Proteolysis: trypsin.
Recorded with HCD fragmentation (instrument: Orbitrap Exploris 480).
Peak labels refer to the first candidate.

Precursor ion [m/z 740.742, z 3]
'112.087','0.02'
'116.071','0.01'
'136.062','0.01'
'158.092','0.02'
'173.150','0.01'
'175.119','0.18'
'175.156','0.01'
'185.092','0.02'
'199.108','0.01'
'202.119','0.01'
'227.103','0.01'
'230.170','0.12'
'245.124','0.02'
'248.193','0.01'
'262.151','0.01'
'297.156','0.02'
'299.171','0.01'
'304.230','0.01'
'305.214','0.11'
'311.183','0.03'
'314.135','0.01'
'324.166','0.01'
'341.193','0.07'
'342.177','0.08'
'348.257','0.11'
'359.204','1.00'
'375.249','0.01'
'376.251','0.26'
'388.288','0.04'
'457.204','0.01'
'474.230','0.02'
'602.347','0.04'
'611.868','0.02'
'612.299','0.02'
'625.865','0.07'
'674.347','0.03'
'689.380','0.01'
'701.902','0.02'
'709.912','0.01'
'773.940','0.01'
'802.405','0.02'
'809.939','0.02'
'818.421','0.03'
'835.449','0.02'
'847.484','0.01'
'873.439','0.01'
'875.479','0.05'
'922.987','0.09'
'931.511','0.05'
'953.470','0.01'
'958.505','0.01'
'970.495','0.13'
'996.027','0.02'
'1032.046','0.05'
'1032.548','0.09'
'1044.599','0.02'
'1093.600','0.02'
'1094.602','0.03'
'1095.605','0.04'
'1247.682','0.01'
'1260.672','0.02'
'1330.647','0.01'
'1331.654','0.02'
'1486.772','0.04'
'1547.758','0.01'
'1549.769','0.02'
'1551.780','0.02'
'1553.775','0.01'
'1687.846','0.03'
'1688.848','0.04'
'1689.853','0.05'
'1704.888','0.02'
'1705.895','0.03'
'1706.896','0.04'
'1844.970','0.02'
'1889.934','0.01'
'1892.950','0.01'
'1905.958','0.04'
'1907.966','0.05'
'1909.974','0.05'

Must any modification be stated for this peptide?
Yes, the following: a TMTpro tag on the N-terminus and a TMTpro tag on K6.

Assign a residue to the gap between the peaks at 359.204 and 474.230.
gap=115.026; residue=aspartate (D); residue mass=115.027

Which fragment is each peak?
- immonium R-17, 112.087
- y1-17, 158.092
- y1, 175.119
- int. PS, 185.092
- int. PE-28, 199.108
- int. PE, 227.103
- y2-17, 245.124
- y2, 262.151
- int. PAQ, 297.156
- tag ion, 305.214
- int. PES, 314.135
- y3-18, 341.193
- y3-17, 342.177
- a1, 348.257
- y3, 359.204
- b1, 376.251
- y4-17, 457.204
- y4, 474.230
- b3, 602.347
- int. PAQSLD, 612.299
- b6(2+), 625.865
- y6, 674.347
- b4, 689.380
- y10(2+), 701.902
- b8(2+), 709.912
- b9(2+), 773.940
- y7, 802.405
- y12(2+), 809.939
- b5, 818.421
- y8, 873.439
- int. PESEK[+304.2071], 875.479
- y14(2+), 922.987
- b12(2+), 931.511
- y9-17, 953.470
- y9, 970.495
- y14, 1844.970

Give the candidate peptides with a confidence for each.
[+304.2071]-APESEK[+304.2071]PAQSLDPSR
Conf.: almost certain

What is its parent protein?
Protein phosphatase 1 regulatory subunit 12C (PPP1R12C, Q9BZL4), residues 578 to 592.

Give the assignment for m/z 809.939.
The peak at m/z 809.939 comes from y12(2+), that is, the last 12 residues (SEKPAQSLDPSR), charge 2+.